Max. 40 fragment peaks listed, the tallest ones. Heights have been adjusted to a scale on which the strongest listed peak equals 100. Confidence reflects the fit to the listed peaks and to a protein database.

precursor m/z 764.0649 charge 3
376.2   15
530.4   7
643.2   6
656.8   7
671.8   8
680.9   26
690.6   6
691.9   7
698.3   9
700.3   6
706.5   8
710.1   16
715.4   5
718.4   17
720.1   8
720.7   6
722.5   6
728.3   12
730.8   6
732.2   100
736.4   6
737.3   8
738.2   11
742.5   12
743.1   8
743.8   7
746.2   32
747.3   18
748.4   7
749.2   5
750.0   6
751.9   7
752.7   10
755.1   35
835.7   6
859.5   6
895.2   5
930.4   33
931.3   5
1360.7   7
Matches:
#1 [Acetyl]-SDQEAK[TMT6plex]PSTEDLGDK[Acetyl]K[TMT6plex] (high)
PTMs: acetylation on the N-terminus, a TMT 6/10/11-plex tag on K6, acetylation on K15 and a TMT 6/10/11-plex tag on K16 | Chemical formula: C91[13C]8H162N22[15N]2O37 | Backbone bonds with an ion: 5 of 15 | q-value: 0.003 | From protein: Small ubiquitin-related modifier 1 (SUMO1, P63165) | Residues: 2-17 | Protein's organism: Homo sapiens | Precursor neutral mass: 2289.173 Da
Matched peaks: {"930.4": "b(6)+", "680.9": "y(10)++", "718.4": "y(4)+", "376.2": "y(1)+", "671.8": "y(10)-H2O++", "1360.7": "y(10)+", "859.5": "y(11)++", "700.3": "y(4)-H2O+", "895.2": "y(12)++", "931.3": "b(6)+ isotope"}

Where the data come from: The sample was sourced from Homo sapiens. Recorded for this sample: material: cells; health: high grade serous ovarian cancer; extract: acetyl-lysine peptide enrichment (acetylome); multiplexed conditions: cell line pairs (platinum-sensitive and resistant), carboplatin 8 h, 24 h or vehicle, plus bridge channel. For digestion, trypsin was used. Spectra from Orbitrap Fusion, fragmentation method CID. Low-resolution MS/MS; allow 0.5 m/z on fragment masses.